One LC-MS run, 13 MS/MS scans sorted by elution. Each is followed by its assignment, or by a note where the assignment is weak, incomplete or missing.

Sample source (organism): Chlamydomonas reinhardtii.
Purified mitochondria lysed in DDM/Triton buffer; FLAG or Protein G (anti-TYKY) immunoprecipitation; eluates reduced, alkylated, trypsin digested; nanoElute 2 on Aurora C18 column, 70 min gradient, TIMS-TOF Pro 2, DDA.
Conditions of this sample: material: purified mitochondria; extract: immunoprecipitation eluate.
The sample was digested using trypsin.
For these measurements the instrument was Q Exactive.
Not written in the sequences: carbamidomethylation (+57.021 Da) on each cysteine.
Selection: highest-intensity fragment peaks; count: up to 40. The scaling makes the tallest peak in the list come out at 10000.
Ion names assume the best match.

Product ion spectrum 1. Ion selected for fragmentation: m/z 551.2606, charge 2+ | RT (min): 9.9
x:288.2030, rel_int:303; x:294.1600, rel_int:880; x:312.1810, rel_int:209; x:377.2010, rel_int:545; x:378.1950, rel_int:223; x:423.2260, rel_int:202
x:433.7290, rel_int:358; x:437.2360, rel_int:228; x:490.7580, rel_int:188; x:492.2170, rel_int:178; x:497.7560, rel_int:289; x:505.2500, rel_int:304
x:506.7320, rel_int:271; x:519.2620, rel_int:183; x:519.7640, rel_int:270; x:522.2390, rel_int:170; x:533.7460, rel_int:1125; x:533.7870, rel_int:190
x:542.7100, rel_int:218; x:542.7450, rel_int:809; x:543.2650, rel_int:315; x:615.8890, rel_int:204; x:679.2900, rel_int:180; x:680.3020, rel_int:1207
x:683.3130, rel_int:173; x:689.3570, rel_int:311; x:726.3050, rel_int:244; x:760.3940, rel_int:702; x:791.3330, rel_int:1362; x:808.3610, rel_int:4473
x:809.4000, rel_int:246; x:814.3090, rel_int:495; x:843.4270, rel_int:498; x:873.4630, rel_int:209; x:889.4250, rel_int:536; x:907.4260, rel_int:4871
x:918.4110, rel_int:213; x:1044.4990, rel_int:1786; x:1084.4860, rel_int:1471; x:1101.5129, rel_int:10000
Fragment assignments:
377.2010  y(3)
492.2170  y(4)
680.3020  y(6)
808.3610  y(7)
907.4260  y(8)
1044.4990  y(9)
294.1600  b(3)
791.3330  y(7)-NH3
889.4250  y(8)-H2O
505.2500  b(5)-H2O
542.7450  p-NH3++
1101.5129  p
Proposed peptides:
* GHVQTSDAMR (prob. 0.90)
Mods: none | Calculated mass: 1100.5033 Da

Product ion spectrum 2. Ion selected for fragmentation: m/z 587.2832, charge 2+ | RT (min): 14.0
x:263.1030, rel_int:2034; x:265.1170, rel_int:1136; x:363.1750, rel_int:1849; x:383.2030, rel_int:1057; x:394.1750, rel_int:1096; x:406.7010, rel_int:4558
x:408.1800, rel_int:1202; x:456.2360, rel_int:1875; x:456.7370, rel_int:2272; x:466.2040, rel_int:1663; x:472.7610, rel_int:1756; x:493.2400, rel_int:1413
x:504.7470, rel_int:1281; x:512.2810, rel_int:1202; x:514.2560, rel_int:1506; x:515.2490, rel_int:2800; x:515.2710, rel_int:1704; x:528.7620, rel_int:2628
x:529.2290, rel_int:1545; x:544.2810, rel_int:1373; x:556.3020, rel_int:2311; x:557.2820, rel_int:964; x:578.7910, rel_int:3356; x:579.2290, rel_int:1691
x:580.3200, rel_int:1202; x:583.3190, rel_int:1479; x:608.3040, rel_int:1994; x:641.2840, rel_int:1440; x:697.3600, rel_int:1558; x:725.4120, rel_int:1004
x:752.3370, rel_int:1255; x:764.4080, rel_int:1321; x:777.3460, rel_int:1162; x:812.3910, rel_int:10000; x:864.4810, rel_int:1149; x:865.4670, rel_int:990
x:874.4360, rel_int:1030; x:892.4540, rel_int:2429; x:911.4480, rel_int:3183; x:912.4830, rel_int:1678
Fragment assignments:
512.2810  y(4)
583.3190  y(5)
697.3600  y(6)
812.3910  y(7)
406.7010  y(7)++
911.4480  y(8)
456.2360  y(8)++
263.1030  b(2)
504.7470  y(9)-H2O++
Proposed peptides:
* FDVN(+0.98)NAEHVK (prob. 0.90)
* FDVNN(+0.98)AEHVK (prob. 0.10)
Localization is not certain.
Mods: deamidation on N4 | Calculated mass: 1172.5462 Da

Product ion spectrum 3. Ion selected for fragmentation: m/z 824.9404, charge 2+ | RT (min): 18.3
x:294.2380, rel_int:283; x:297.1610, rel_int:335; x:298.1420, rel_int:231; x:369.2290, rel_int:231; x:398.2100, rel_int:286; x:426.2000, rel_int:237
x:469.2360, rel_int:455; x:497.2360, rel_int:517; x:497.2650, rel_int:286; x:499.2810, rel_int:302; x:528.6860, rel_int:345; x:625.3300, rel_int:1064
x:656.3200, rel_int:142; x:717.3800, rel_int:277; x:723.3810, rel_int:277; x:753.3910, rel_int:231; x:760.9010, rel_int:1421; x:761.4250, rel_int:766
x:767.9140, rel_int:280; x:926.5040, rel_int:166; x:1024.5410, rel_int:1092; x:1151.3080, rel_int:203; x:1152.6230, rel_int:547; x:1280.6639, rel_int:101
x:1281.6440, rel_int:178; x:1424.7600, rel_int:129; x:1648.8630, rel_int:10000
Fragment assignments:
369.2290  y(3)
1024.5410  y(10)
1152.6230  y(11)
760.9010  y(15)++
297.1610  b(4)
426.2000  b(5)
497.2360  b(6)
625.3300  b(7)
497.2650  b(11)++
1280.6639  b(14)
1648.8630  p
298.1420  internal PAE
Proposed peptides:
* GAPAEAKPSALSAEPPR (prob. 0.90)
Mods: none | Calculated mass: 1647.8580 Da

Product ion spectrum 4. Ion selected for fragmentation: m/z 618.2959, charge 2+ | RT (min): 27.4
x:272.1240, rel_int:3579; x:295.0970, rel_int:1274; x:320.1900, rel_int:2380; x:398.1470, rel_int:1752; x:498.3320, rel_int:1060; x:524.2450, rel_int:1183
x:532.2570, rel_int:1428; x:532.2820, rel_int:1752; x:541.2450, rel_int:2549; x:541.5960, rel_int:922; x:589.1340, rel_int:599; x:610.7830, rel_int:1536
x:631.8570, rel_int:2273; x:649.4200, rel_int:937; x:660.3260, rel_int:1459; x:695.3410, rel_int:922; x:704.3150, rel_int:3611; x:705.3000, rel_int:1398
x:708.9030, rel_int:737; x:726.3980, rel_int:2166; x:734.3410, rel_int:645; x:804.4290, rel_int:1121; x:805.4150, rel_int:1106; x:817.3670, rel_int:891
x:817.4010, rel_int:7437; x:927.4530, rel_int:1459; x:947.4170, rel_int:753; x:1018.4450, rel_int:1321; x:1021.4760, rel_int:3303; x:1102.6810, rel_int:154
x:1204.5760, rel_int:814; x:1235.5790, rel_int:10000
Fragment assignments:
541.2450  y(4)
704.3150  y(5)
817.4010  y(6)
1021.4760  y(8)
272.1240  b(3)
532.2820  b(5)
695.3410  b(6)
947.4170  b(8)
1235.5790  p
Proposed peptides:
* DVGFIYHN(+0.98)NR (prob. 0.65)
* DVGFIYHNN(+0.98)R (prob. 0.30)
Localization is not certain.

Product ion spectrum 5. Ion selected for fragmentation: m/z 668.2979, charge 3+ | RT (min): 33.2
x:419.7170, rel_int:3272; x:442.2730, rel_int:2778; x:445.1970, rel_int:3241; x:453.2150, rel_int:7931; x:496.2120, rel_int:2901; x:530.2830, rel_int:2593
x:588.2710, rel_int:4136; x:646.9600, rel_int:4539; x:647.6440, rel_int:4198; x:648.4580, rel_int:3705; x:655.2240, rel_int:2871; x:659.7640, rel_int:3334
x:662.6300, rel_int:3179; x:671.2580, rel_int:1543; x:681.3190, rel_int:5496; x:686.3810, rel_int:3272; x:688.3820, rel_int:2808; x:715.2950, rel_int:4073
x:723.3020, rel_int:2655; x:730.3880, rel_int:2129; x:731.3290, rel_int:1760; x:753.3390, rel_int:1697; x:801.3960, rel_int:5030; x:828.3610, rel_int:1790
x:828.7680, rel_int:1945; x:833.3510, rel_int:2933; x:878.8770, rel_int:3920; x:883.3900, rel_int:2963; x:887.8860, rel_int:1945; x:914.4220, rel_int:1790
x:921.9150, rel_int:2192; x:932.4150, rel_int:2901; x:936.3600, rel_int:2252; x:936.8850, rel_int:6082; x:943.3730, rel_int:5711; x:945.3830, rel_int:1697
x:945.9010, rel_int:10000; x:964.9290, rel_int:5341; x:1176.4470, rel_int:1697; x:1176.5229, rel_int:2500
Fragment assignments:
453.2150  y(3)
681.3190  y(5)
828.3610  y(6)
943.3730  y(7)
723.3020  y(11)++
887.8860  y(14)++
945.3830  y(15)++
445.1970  b(4)
686.3810  b(6)
801.3960  b(7)
588.2710  b(10)++
833.3510  b(14)++
878.8770  y(14)-H2O++
936.8850  y(15)-NH3++
914.4220  b(8)-H2O
646.9600  p-CH4SO+++
662.6300  p-NH3+++
Proposed peptides:
* LDSELKN(+0.98)MQDM(+15.99)VEDYR (prob. 0.95)
Mods: deamidation on N7 and oxidation on M11 | Calculated mass: 2001.8660 Da

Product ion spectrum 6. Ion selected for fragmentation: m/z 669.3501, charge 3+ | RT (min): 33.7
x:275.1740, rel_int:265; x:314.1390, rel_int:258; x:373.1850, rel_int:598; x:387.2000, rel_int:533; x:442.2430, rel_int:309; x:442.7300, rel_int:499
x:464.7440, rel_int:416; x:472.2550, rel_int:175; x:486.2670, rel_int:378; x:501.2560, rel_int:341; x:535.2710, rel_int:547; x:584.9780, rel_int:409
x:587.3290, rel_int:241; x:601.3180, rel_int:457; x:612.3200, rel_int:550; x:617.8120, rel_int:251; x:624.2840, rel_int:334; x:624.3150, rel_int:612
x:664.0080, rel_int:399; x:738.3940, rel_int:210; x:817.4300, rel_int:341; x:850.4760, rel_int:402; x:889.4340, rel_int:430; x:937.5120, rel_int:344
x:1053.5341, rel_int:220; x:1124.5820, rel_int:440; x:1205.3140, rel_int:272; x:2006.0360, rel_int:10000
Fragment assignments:
624.3150  y(5)
850.4760  y(7)
937.5120  y(8)
817.4300  y(15)++
373.1850  b(3)
472.2550  b(4)
442.2430  b(8)++
535.2710  b(10)++
617.8120  y(11)-H2O++
2006.0360  p
Proposed peptides:
* RTDVPKGEAN(+0.98)SIITSFNR (prob. 0.70)

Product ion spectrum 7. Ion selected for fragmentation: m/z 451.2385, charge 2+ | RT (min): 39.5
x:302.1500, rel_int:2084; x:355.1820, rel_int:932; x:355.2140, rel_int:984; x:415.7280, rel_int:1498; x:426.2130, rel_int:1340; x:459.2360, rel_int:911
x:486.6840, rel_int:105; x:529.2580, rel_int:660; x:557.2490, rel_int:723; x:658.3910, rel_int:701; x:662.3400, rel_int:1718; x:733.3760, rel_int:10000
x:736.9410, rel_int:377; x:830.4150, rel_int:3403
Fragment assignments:
662.3400  y(4)
733.3760  y(5)
830.4150  y(6)
426.2130  b(4)
459.2360  y(3)-NH3
302.1500  internal W(+15.99)V
557.2490  internal PAWW(+15.99)
Proposed peptides:
* APAWW(+15.99)VR (prob. 0.60)
* APAW(+15.99)WVR (prob. 0.10)
Localization is not certain.

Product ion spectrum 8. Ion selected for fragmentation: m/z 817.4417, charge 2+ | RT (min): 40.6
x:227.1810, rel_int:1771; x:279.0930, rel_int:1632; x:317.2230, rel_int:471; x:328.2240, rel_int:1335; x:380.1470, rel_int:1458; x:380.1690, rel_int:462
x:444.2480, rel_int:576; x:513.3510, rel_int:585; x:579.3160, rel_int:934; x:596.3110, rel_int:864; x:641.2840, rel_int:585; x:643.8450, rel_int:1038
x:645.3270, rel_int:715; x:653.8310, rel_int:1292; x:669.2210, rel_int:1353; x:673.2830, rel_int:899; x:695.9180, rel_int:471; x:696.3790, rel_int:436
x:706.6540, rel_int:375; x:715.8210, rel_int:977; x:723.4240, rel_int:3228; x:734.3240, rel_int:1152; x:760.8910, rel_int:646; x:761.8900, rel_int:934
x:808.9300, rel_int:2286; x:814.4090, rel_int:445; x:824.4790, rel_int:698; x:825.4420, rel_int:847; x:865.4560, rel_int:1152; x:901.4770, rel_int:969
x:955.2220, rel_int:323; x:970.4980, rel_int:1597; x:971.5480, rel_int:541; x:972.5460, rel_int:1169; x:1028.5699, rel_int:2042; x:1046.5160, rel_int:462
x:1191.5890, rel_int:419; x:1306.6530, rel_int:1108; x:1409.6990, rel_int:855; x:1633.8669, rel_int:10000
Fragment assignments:
513.3510  y(4)
723.4240  y(6)
824.4790  y(7)
971.5480  y(8)
1028.5699  y(9)
596.3110  y(10)++
1306.6530  y(11)
653.8310  y(11)++
760.8910  y(13)++
328.2240  b(3)
645.3270  b(6)-H2O
808.9300  p-NH3++
1633.8669  p
380.1470  internal TDY
Proposed peptides:
* ILTDYGFTGH(+15.99)PLRK (prob. 0.70)

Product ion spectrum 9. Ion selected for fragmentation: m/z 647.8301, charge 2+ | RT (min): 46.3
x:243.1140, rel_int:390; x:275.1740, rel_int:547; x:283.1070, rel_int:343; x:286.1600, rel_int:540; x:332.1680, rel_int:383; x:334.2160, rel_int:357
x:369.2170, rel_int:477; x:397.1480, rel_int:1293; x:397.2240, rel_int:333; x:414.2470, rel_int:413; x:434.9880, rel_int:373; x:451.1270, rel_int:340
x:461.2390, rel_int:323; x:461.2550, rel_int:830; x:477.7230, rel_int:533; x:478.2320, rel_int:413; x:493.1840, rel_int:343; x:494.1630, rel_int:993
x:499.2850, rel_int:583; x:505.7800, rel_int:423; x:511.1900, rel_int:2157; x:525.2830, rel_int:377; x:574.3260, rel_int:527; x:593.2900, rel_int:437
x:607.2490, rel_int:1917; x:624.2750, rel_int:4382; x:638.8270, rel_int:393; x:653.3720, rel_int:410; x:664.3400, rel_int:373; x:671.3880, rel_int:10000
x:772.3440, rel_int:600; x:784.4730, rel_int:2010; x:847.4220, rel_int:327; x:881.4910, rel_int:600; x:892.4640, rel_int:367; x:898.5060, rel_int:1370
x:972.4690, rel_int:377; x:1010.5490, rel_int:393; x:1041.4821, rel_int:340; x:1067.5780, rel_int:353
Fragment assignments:
275.1740  y(2)
461.2550  y(3)
671.3880  y(5)
784.4730  y(6)
898.5060  y(7)
397.1480  b(4)
511.1900  b(5)
624.2750  b(6)
881.4910  y(7)-NH3
493.1840  b(5)-H2O
494.1630  b(5)-NH3
607.2490  b(6)-NH3
638.8270  p-H2O++
397.2240  internal PLW
525.2830  internal PLWQ
Proposed peptides:
* N(-17.03)NGQNLPLWQK (prob. 0.30)
* NN(-17.03)GQNLPLWQK (prob. 0.30)
* NNGQ(-17.03)NLPLWQK (prob. 0.10)
Localization is not certain.

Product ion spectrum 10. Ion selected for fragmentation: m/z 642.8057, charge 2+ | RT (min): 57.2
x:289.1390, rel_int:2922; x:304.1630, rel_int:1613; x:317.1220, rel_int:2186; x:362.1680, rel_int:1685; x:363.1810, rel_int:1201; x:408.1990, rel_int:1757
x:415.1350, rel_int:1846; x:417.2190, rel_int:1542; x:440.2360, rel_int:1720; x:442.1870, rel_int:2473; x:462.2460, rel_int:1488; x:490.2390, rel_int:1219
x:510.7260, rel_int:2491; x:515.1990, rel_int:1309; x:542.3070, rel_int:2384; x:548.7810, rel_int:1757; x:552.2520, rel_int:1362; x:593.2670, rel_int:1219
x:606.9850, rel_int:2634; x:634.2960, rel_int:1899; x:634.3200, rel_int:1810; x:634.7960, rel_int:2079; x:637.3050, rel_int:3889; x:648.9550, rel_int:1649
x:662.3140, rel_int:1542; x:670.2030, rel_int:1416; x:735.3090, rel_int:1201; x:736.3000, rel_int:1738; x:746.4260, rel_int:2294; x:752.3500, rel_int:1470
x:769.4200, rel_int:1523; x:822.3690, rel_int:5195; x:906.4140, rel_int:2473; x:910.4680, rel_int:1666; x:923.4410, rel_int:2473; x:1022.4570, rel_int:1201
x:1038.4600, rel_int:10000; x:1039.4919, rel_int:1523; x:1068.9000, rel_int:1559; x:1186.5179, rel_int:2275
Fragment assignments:
304.1630  y(2)
637.3050  y(4)
923.4410  y(7)
1038.4600  y(8)
593.2670  y(9)++
362.1680  b(3)
906.4140  y(7)-NH3
510.7260  y(8)-H2O++
634.2960  p-NH3++
634.7960  p-NH3++ isotope
Proposed peptides:
* VFN(+0.98)TANWFER (prob. 0.95)
Mods: deamidation on N3 | Calculated mass: 1283.5935 Da

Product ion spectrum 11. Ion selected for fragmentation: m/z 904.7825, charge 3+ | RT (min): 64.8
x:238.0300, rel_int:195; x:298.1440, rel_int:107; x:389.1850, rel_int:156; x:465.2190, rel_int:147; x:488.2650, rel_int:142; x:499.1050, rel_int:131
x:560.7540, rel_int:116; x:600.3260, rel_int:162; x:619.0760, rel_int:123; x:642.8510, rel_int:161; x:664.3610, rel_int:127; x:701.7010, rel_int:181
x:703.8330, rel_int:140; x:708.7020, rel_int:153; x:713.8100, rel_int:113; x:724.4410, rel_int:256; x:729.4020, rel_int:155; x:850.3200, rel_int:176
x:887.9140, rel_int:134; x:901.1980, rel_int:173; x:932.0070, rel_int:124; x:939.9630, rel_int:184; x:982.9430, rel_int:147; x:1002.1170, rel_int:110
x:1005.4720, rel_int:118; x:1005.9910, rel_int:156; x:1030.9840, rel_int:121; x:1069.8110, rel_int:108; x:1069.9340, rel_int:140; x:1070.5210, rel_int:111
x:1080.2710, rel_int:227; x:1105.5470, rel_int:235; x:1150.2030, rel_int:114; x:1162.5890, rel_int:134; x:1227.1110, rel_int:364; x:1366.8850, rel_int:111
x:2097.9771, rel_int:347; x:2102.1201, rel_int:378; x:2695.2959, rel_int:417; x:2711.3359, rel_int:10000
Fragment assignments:
1005.9910  y(17)++
2097.9771  y(18)
1162.5890  y(20)++
1227.1110  y(21)++
389.1850  b(3)
982.9430  b(17)-NH3++
Proposed peptides:
* MKELLSMEEMNTKDTSLDQLLN(+0.98)K (prob. 0.20)
* MKELLSMEEMN(+0.98)TKDTSLDQLLNK (prob. 0.20)
* MKELLSMEEMNTKDTSLDQ(+0.98)LLNK (prob. 0.10)
Localization is not certain.

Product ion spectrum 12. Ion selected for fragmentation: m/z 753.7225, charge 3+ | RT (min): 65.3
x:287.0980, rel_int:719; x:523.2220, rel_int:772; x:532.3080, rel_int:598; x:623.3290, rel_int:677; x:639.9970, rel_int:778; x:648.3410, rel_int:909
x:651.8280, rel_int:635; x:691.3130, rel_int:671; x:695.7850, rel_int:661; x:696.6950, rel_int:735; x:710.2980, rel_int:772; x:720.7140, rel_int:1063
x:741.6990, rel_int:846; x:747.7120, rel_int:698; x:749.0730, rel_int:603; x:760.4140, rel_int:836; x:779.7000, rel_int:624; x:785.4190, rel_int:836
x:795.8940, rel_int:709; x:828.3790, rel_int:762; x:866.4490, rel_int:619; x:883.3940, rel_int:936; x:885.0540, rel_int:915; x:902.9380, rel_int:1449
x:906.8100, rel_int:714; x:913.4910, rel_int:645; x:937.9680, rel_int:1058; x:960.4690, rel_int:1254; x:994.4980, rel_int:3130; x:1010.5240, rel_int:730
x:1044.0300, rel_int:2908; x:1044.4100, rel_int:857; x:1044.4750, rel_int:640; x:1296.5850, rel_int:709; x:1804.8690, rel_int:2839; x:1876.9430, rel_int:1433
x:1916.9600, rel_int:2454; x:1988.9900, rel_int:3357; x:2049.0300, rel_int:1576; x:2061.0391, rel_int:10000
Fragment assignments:
532.3080  y(5)
760.4140  y(7)
651.8280  y(11)++
1916.9600  y(16)
994.4980  y(17)++
1044.0300  y(18)++
747.7120  p-H2O+++
Proposed peptides:
* TAVALDCILHQNYLN(+0.98)GLTNK (prob. 0.85)
Mods: deamidation on N15 | Calculated mass: 2258.1365 Da

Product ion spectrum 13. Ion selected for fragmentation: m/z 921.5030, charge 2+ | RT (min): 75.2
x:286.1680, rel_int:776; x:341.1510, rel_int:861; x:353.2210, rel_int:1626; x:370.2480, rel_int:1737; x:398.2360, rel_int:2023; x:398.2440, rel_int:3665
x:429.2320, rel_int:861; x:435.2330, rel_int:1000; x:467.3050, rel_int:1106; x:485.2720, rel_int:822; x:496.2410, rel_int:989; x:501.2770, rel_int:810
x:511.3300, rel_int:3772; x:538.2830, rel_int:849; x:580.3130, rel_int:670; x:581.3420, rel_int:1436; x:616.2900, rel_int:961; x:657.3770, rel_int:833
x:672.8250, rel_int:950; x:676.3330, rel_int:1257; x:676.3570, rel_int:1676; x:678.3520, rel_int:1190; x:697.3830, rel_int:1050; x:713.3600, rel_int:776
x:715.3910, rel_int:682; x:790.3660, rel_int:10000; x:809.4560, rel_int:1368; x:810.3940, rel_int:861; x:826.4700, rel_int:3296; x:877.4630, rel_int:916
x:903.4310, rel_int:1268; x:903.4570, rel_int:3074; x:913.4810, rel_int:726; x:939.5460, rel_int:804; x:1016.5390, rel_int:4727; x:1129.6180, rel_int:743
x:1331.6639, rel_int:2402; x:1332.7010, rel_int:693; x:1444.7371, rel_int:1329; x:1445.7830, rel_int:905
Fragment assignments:
676.3330  y(6)
790.3660  y(7)
903.4570  y(8)
1016.5390  y(9)
1129.6180  y(10)
1331.6639  y(12)
1444.7371  y(13)
398.2360  b(4)
511.3300  b(5)
826.4700  b(8)
939.5460  b(9)
877.4630  y(16)-NH3++
809.4560  b(8)-NH3
429.2320  internal ILSD
Proposed peptides:
* AVNILSDILLNSN(+0.98)LDAR (prob. 0.75)
* AVNILSDILLN(+0.98)SNLDAR (prob. 0.05)
Localization is not certain.